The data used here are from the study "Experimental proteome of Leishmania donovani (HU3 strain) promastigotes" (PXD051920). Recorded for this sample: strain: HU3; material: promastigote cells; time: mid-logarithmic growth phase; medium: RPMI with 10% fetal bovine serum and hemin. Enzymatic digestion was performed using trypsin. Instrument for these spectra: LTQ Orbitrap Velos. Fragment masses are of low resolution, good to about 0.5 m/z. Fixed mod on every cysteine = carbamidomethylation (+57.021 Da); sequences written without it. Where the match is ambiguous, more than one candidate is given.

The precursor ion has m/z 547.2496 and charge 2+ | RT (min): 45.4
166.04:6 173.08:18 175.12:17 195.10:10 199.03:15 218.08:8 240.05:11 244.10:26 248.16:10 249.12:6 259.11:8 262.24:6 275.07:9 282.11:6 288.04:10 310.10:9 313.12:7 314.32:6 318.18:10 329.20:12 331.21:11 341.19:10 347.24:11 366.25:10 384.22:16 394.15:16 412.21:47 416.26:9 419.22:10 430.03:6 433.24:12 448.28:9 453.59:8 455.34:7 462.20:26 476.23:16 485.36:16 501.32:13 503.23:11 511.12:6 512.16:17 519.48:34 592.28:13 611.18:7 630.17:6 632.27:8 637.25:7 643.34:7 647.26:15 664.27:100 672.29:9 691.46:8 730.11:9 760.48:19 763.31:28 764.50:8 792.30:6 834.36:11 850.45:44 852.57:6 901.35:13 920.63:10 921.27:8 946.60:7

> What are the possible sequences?
DGASVMADEAK
Match confidence: almost certain

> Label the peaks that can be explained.
  173.08 b2
  218.08 y2
  244.10 b3
  313.12 b4-18
  329.20 y3-18
  331.21 b4
  347.24 y3
  412.21 b5-18
  462.20 y4
  632.27 b7
  647.26 y6-17
  664.27 y6
  763.31 y7
  764.50 y7 13C
  850.45 y8

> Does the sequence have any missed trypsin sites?
No missed cleavages.

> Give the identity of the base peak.
The identity of the m/z 664.27 peak is y6: the last 6 residues (MADEAK), charge 1+.

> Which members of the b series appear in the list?
b2, b3, b4 and b7.